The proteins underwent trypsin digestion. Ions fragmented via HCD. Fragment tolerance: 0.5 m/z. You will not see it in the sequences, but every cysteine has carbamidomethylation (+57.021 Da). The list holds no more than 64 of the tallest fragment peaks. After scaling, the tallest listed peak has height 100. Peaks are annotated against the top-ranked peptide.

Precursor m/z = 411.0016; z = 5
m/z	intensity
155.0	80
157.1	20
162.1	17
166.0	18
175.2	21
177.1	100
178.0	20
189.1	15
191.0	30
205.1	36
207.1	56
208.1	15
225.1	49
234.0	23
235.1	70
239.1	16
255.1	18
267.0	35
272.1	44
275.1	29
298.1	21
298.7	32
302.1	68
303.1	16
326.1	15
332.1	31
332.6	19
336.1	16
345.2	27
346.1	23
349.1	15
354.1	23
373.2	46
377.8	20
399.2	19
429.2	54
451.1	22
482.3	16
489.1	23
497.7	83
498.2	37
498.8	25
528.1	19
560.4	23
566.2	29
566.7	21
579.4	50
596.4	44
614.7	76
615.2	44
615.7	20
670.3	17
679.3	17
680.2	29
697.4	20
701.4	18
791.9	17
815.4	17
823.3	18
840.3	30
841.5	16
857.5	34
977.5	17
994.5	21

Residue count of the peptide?
Residue count: 18.

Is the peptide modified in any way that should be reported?
No, none to report.

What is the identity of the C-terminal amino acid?
Arginine, written R.

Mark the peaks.
175.2 (y1 +R); 272.1 (y2 +P); 596.4 (y5 +PAR); 298.7 (y5²⁺); 697.4 (y6 +T); 857.5 (y7 +C); 429.2 (y7²⁺); 994.5 (y8 +H); 566.2 (y9²⁺ +H); 614.7 (y10²⁺ +P); 679.3 (y11²⁺ +E); 840.3 (y14²⁺ +PSH); 155.0 (b2 +PG); 302.1 (b3 +F); 373.2 (b4 +A); 823.3 (b8); 157.1 (y1-H2O); 255.1 (y2-NH3); 482.3 (y4-NH3); 345.2 (a4); 977.5 (y17²⁺ or y8-NH3)

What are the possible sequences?
1. PGFAPSHEPHHCTPARPR - 0.99

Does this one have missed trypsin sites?
None present.